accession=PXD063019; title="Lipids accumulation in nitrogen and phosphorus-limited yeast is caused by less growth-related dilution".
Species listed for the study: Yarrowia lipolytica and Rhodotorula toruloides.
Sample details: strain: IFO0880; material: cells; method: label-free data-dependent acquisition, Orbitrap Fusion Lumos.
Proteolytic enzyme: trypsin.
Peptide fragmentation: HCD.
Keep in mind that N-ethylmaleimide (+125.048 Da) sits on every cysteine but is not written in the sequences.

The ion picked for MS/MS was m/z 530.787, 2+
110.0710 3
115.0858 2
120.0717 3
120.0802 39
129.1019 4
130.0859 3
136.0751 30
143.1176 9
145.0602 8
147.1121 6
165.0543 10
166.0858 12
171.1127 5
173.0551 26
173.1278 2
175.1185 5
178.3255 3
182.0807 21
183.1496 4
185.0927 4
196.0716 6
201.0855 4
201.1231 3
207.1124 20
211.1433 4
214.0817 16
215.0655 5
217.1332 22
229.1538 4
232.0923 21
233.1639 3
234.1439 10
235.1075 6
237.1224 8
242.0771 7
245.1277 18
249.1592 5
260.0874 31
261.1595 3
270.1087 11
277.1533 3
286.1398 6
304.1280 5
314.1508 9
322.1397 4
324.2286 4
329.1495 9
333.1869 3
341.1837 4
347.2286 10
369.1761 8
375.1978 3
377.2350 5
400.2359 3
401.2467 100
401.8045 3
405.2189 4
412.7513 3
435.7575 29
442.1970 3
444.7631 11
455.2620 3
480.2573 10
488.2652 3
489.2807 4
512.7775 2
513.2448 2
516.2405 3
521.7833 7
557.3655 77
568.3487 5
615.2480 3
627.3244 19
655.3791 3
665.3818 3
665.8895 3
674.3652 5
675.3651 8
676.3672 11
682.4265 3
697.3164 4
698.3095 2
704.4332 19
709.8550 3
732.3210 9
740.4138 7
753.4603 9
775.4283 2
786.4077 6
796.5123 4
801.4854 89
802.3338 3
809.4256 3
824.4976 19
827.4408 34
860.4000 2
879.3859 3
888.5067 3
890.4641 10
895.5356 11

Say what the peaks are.
mz,ion
147.1121,y1
234.1439,y2
347.2286,y3
557.3655,y5
704.4332,y6
801.4854,y7
401.2467,y7++
444.7631,y8++
173.0551,b2
260.0874,b3
129.1019,y1-H2O
130.0859,y1-NH3
435.7575,y8-H2O++
242.0771,b3-H2O
809.4256,b8-H2O
145.0602,a2
232.0923,a3
521.7833,parent-H2O++
173.1278,LS-CO internal
183.1496,PI-CO internal
185.0927,SP internal
201.1231,LS internal
211.1433,PI internal
217.1332,PF-CO internal
245.1277,PF internal
324.2286,PIL internal
455.2620,PFPI internal
568.3487,PFPIL internal
655.3791,PFPILS internal
120.0802,F immonium

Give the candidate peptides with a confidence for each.
DGSPFPILSK
Posterior probability: 99%
Lower-ranked matches: -
Apparently also in the isolation window: AYSLFFASR (2+, m/z 531.27): y1 175.1185, b2 235.1075, b3 322.1397, y3 333.1869, y4 480.2573, y5 627.3244, y7 827.4408